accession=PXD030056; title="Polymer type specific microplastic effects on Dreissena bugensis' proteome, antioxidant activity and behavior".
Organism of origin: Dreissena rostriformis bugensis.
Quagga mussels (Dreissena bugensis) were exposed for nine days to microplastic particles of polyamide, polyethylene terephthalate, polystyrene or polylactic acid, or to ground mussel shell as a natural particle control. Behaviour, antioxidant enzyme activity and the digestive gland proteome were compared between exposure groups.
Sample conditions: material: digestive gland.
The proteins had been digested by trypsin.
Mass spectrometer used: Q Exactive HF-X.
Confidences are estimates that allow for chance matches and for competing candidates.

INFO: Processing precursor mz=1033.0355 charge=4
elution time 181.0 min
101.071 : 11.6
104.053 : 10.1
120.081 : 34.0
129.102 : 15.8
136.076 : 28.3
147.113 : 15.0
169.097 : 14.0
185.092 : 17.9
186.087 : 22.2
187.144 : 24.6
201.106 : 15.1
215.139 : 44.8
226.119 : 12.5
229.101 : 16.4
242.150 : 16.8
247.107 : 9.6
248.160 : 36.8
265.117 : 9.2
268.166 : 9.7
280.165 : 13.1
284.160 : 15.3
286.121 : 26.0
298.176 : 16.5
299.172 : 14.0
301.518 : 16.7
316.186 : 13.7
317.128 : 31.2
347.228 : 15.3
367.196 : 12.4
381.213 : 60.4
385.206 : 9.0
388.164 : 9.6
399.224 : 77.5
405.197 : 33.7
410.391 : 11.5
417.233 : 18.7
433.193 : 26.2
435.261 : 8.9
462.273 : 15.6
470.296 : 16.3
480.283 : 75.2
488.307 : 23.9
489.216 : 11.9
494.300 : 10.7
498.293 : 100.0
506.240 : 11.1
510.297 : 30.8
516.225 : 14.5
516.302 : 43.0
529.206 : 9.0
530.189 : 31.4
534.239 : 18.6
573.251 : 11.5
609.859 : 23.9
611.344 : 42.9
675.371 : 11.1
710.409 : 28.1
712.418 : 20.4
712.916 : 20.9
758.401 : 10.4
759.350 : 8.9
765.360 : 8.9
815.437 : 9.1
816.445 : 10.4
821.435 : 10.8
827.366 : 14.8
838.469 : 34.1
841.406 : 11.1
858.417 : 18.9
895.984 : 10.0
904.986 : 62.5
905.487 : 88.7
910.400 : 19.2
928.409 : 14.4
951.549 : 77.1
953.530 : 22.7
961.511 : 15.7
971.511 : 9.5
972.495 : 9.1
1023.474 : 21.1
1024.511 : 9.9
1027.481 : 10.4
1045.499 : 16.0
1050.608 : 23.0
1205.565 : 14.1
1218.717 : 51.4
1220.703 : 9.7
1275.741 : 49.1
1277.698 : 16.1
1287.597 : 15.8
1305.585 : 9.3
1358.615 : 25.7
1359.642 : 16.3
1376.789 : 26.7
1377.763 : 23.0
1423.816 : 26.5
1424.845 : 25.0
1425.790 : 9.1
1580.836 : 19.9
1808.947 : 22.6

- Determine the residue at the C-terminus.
  Lysine (K).

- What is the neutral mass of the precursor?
  Computed: 4128.113 Da. Method: (m/z − 1.00728) × 4.

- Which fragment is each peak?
  101.071 [Q immonium] | 104.053 [M immonium] | 120.081 [F immonium] | 129.102 [y1-H2O] | 136.076 [Y immonium] | 147.113 [y1] | 169.097 [int PA] | 185.092 [int PS] | 186.087 [int GQ] | 187.144 [a2] | 201.106 [int PM-CO] | 215.139 [b2] | 226.119 [int GPA] | 229.101 [int PM] | 242.150 [int QI] | 247.107 [int YT-H2O] | 248.160 [y2] | 265.117 [int YT] | 268.166 [int PAV] | 286.121 [int PMG] | 298.176 [b3-H2O] | 299.172 [int GQI] | 316.186 [b3] | 317.128 [int MGQ] | 347.228 [y3] | 388.164 [int AMGQ] | 399.224 [b4-H2O] | 417.233 [b4] | 433.193 [int PMGF] | 488.307 [a5] | 498.293 [b5-H2O] | 510.297 [y4] | 516.302 [b5] | 530.189 [int PDMGE] | 534.239 [int PMGFT] | 609.859 [y11²⁺] | 611.344 [y5] | 675.371 [int PSLTLY] | 710.409 [y6] | 821.435 [y7-NH3] | 838.469 [y7] | 841.406 [b8-H2O] | 895.984 [y17-H2O²⁺] | 904.986 [y17²⁺] | 905.487 [y17²⁺+i] | 951.549 [y8] | 961.511 [y18²⁺] | 1027.481 [b10-H2O] | 1045.499 [b10] | 1050.608 [y9] | 1218.717 [y11] | 1275.741 [y12] | 1376.789 [y13] | 1808.947 [y17]

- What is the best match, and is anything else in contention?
  TLTTVPDMGEPSLTLYTAMGQIPMGFTGPAVLQVTYVTK 0.90

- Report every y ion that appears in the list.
  y1, y2, y3, y4, y5, y6, y7, y8, y9, y11, y12, y13, y17 and y18.

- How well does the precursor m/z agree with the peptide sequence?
  Calculation gives m/z 1033.0291, hence an error of +6.2 ppm.